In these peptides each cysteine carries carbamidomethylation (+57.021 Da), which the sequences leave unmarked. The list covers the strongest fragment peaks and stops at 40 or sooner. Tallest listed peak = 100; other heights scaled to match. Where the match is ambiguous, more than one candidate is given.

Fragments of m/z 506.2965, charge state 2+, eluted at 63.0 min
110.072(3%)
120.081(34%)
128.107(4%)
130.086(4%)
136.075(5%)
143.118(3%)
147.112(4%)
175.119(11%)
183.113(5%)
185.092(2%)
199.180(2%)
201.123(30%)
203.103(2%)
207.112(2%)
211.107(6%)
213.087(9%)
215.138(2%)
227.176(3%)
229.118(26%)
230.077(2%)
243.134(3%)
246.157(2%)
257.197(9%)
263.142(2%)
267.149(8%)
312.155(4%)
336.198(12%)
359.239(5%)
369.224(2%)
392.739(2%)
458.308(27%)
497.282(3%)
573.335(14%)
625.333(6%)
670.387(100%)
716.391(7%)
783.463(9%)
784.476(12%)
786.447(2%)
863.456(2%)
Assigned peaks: {"175.12": "y_1", "185.09": "internal PD-CO", "201.12": "a_2", "211.11": "b_2-H2O", "213.09": "internal PD", "229.12": "b_2", "246.16": "y_2", "312.16": "internal PDV", "359.24": "y_3", "458.31": "y_4", "573.34": "y_5", "670.39": "y_6", "783.46": "y_7"}
Top hit: EVLPDVLAR
Reliability: 0.99
PTMs: none
Chemical formula: C45H78N12O14
Precursor mass error: +2.4 ppm
Matched intensity: 63%
Stretches of unproven order: E1-V2

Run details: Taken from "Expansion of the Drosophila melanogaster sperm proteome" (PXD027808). Species: Drosophila melanogaster. Recorded for this sample: strain: w1118; material: sperm from seminal vesicles; time: 7 days old; medium: cornmeal medium. The peptides come from proteins digested with trypsin. These spectra were measured on Q Exactive.